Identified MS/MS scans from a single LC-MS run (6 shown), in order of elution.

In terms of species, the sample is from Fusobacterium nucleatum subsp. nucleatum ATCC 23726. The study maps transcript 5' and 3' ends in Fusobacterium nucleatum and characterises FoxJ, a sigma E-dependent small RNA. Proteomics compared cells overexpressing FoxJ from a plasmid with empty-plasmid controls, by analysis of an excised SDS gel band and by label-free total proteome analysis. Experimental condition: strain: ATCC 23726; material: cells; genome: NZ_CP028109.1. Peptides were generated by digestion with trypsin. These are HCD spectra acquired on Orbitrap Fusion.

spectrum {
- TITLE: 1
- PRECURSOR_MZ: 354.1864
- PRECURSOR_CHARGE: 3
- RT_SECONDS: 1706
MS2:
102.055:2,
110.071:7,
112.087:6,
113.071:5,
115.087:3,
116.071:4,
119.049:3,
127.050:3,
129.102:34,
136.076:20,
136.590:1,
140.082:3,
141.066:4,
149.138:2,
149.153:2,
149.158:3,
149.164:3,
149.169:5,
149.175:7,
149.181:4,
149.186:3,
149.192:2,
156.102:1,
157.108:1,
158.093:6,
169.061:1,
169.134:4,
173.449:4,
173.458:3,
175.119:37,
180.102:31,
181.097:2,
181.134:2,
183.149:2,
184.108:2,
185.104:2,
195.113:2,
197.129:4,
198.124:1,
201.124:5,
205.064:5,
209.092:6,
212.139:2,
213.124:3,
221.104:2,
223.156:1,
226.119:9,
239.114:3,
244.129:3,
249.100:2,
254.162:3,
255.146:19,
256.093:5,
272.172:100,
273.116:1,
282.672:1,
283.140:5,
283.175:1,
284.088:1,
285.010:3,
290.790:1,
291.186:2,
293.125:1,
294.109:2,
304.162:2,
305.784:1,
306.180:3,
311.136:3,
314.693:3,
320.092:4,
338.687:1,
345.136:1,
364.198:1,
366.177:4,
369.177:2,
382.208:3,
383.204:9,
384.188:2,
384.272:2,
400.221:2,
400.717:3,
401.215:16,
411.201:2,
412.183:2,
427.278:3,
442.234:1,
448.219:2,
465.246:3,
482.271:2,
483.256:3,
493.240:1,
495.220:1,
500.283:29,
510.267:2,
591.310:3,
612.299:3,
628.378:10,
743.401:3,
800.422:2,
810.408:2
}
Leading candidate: LM(ox)GDKVEPR
Posterior probability: 99%
Modifications: oxidation on M2
Calculated mass: 1059.5383 Da
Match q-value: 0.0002
Order taken from the database: L1-M2
Fragment assignments: immonium E (102.06), immonium R-NH3 (112.09), y2^2 (136.59), y1-H2O (157.11), y1-NH3 (158.09), y1 (175.12), b2-CH4SO (197.13), M(ox)G internal (205.06), DK internal (244.13), y2-H2O (254.16), y2-NH3 (255.15), y2 (272.17), y5-NH3^2 (306.18), y5^2 (314.69), M(ox)GD internal (320.09), b4-CH4SO (369.18), y3-H2O (383.20), y3-NH3 (384.19), GDKV internal (400.22), y7^2 (400.72), y3 (401.22), y4-H2O (482.27), y4-NH3 (483.26), y4 (500.28), y5 (628.38), y6 (743.40), y7 (800.42)

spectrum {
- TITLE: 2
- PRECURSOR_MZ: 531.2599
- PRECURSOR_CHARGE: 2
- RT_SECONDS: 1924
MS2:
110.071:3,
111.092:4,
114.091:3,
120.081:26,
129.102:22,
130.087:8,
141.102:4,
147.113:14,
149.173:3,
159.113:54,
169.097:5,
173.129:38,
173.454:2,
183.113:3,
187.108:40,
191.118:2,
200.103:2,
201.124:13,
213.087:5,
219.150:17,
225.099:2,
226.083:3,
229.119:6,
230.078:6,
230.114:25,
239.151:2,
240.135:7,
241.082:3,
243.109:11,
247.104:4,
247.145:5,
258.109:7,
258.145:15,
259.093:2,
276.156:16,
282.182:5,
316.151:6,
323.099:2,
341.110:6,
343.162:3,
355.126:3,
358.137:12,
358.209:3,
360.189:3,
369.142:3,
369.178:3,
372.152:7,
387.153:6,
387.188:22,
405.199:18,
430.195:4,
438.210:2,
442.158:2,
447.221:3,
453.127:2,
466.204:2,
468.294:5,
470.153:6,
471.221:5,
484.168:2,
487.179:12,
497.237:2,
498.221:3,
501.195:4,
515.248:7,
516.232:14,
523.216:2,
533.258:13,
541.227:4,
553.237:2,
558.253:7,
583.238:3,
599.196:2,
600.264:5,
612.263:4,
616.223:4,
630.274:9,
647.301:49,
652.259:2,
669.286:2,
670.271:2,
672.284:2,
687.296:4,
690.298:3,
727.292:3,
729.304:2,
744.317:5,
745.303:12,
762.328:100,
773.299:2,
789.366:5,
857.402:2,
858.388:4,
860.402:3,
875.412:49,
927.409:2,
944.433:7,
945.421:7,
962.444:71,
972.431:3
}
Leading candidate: VSIDNQEEK
Posterior probability: 99%
Modifications: none
Calculated mass: 1060.5037 Da
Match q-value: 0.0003
Order taken from the database: none
Fragment assignments: y1-H2O (129.10), y1-NH3 (130.09), y1 (147.11), a2 (159.11), b2-H2O (169.10), SI-CO internal (173.13), SI-H2O internal (183.11), b2 (187.11), SI internal (201.12), ID internal (229.12), DN internal (230.08), QE-CO internal (230.11), EE-H2O internal (241.08), NQ internal (243.11), QE internal (258.11), y2-H2O (258.15), EE internal (259.09), y2 (276.16), b3-H2O (282.18), SID internal (316.15), IDN internal (343.16), DNQ internal (358.14), QEE-H2O internal (369.14), NQE internal (372.15), QEE internal (387.15), y3-H2O (387.19), y3 (405.20), SIDN internal (430.20), y7^2 (438.21), IDNQ internal (471.22), DNQE internal (487.18), NQEE internal (501.20), y4-H2O (515.25), y4-NH3 (516.23), y4 (533.26), y5-NH3 (630.27), y5 (647.30), y6-H2O (744.32), y6-NH3 (745.30), y6 (762.33), y7-H2O (857.40), y7-NH3 (858.39), y7 (875.41), y8-H2O (944.43), y8-NH3 (945.42), y8 (962.44)

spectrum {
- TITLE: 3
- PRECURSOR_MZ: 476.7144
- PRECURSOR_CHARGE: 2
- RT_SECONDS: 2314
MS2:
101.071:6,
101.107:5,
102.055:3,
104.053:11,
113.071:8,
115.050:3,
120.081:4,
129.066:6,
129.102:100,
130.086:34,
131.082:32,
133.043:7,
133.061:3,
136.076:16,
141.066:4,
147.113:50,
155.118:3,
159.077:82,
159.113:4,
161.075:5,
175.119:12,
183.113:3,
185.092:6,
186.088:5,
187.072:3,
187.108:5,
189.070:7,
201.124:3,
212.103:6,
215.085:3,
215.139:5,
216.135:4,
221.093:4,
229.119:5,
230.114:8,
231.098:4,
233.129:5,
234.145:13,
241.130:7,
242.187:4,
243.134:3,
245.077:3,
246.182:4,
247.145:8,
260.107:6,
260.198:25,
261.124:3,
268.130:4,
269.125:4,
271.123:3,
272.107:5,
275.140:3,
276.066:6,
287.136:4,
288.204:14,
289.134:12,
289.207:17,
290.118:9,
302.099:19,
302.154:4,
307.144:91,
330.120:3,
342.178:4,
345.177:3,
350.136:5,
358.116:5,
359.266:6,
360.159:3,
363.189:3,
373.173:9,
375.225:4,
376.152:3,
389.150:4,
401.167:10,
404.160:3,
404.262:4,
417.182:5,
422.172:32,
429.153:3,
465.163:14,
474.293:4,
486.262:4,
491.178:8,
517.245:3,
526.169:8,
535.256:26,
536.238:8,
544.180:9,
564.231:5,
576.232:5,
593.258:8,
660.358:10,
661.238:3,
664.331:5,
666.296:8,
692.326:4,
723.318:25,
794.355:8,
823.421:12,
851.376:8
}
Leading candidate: TGAGMLDC(cam)K
Posterior probability: 99%
Modifications: carbamidomethylation on C8
Calculated mass: 951.4154 Da
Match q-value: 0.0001
Order taken from the database: none
Fragment assignments: GA-CO internal (101.07), immonium K (101.11), immonium M (104.05), GA internal (129.07), y1-H2O (129.10), y1-NH3 (130.09), a2 (131.08), immonium C(cam) (133.04), b2-H2O (141.07), y1 (147.11), b2 (159.08), GM-CO internal (161.08), GAG internal (186.09), GM internal (189.07), LD-CO internal (201.12), b3-H2O (212.10), LD internal (229.12), b3 (230.11), AGM internal (260.11), y4^2 (268.13), b4-H2O (269.13), DC(cam) internal (276.07), b4 (287.14), y2-H2O (289.13), y2-NH3 (290.12), GML internal (302.15), y2 (307.14), MLD internal (360.16), LDC(cam) internal (389.15), y3-H2O (404.16), GMLD internal (417.18), y3 (422.17), y4-H2O (517.25), y4 (535.26), y5 (666.30), y6 (723.32), y7 (794.36), y8 (851.38)
Likely interfering peptide: KYGEDVLK/2 at m/z 476.26, with y2 (260.20), y3 (359.27), y4 (474.29), b5 (593.26), y6 (660.36), b6 (692.33), y7 (823.42)

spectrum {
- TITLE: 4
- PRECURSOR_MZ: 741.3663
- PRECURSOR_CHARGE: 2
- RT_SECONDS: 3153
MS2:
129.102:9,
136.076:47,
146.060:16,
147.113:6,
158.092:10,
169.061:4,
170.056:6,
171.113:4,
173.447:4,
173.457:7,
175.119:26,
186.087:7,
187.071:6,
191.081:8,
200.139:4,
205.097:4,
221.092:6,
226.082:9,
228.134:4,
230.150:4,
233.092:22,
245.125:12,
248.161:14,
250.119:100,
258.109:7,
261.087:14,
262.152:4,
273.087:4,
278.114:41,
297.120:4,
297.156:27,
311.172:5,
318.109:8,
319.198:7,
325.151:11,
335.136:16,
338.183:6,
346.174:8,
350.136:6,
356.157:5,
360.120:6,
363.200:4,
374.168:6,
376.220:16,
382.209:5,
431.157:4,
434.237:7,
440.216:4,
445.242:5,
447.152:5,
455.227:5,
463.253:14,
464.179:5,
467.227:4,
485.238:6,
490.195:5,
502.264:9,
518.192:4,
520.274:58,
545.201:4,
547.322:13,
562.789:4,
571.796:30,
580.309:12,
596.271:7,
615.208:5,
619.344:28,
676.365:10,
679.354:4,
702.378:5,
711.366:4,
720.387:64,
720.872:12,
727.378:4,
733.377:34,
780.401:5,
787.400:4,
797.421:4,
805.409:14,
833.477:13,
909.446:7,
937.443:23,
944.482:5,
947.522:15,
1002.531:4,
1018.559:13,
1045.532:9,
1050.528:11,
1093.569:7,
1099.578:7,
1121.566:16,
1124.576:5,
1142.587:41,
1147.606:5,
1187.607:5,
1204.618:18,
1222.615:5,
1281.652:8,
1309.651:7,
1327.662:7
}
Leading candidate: NYGEANITVGSGATK
Posterior probability: 99%
Modifications: none
Calculated mass: 1480.7158 Da
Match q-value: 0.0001
Order taken from the database: N1-Y2
Fragment assignments: y1-H2O (129.10), immonium Y (136.08), y1 (147.11), AN-CO internal (158.09), GE-H2O internal (169.06), AN internal (186.09), GE internal (187.07), NI-CO internal (200.14), YG internal (221.09), NI internal (228.13), y2-H2O (230.15), y2 (248.16), a2 (250.12), GEA internal (258.11), b2-NH3 (261.09), b2 (278.11), b3-NH3 (318.11), y3 (319.20), b3 (335.14), YGE internal (350.14), y4 (376.22), y5-H2O (445.24), b4-NH3 (447.15), y5 (463.25), b4 (464.18), y6-H2O (502.26), b5-NH3 (518.19), y6 (520.27), y7 (619.34), y8-H2O (702.38), y8 (720.39), y9 (833.48), y10 (947.52), y11 (1018.56), y12 (1147.61), y13-NH3 (1187.61), y13 (1204.62)

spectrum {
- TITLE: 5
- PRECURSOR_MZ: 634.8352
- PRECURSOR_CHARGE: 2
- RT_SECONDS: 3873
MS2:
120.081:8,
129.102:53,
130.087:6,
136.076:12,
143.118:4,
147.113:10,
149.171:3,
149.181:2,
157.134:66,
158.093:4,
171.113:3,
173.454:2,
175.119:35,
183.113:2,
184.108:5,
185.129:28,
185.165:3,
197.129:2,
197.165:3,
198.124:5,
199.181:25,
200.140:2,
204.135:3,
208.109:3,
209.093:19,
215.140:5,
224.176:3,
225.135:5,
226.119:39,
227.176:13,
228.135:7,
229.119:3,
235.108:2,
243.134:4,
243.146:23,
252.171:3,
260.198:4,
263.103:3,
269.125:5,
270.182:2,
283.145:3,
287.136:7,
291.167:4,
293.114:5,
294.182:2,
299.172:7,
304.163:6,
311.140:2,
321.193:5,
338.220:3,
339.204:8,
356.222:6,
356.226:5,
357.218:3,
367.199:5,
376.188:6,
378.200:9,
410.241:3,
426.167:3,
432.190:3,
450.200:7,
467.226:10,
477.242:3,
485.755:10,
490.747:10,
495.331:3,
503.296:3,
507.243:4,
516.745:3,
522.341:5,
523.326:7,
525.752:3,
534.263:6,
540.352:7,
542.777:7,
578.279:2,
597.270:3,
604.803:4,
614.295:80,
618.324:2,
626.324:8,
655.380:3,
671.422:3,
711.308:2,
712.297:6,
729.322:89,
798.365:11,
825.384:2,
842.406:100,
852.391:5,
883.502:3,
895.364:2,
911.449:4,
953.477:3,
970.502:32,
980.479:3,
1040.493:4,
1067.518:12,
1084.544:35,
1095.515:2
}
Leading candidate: ALNKLDFYER
Posterior probability: 99%
Modifications: none
Calculated mass: 1267.6561 Da
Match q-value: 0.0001
Order taken from the database: A1-L2
Fragment assignments: immonium F (120.08), immonium Y (136.08), a2 (157.13), y1-NH3 (158.09), y1 (175.12), b2 (185.13), LN-CO internal (200.14), LN internal (228.14), LD internal (229.12), DF-CO internal (235.11), NK internal (243.15), DF internal (263.10), FY-CO internal (283.15), y2-NH3 (287.14), YE internal (293.11), b3 (299.17), y2 (304.16), FY internal (311.14), LDF internal (376.19), b4-NH3 (410.24), DFY internal (426.17), y3-NH3 (450.20), y3 (467.23), y7-NH3^2 (477.24), y7^2 (485.76), b5-H2O (522.34), b5-NH3 (523.33), y8-NH3^2 (534.26), b5 (540.35), y8^2 (542.78), y4-NH3 (597.27), y4 (614.30), parent-NH3^2 (626.32), b6 (655.38), y5-H2O (711.31), y5-NH3 (712.30), y5 (729.32), y6-NH3 (825.38), y6 (842.41), y7-NH3 (953.48), y7 (970.50), y8-NH3 (1067.52), y8 (1084.54)

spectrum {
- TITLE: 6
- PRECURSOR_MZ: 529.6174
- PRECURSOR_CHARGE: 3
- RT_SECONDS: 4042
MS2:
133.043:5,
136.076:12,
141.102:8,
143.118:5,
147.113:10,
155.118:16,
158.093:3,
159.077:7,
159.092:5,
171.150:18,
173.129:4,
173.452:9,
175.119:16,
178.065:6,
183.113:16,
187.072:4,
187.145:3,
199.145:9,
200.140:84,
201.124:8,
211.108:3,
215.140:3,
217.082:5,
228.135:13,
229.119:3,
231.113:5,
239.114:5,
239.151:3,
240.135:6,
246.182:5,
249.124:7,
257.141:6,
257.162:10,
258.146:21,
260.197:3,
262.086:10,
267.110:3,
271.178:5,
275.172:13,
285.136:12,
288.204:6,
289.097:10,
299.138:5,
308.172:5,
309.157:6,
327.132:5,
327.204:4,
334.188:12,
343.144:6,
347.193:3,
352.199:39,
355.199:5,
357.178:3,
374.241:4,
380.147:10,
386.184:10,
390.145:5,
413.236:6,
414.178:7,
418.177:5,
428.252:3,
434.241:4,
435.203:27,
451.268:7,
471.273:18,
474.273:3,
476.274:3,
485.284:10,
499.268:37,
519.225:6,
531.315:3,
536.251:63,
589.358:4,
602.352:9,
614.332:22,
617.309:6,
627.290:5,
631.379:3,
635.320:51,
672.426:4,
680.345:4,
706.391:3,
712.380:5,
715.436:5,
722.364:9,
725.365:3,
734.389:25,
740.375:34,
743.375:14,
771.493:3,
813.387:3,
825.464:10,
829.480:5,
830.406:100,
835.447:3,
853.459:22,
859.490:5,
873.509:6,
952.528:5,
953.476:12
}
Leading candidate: ITHFPSGIVVTC(cam)QK
Posterior probability: 99%
Modifications: carbamidomethylation on C12
Calculated mass: 1585.8286 Da
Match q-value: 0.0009
Order taken from the database: I1-T2, P5-G7
Fragment assignments: immonium C(cam) (133.04), y1 (147.11), a2 (187.15), b2 (215.14), y2-H2O (257.16), y2-NH3 (258.15), y2 (275.17), y5-H2O^2 (309.16), b3-H2O (334.19), b3 (352.20), PSGI internal (355.20), THF internal (386.18), TC(cam)Q internal (390.15), y3-NH3 (418.18), y3 (435.20), a4 (471.27), b4 (499.27), y4-NH3 (519.23), y4 (536.25), y5-H2O (617.31), y5 (635.32), a7 (712.38), b7-H2O (722.36), y6 (734.39), b7 (740.38), a8 (825.46), b8-H2O (835.45), b8 (853.46), b9 (952.53)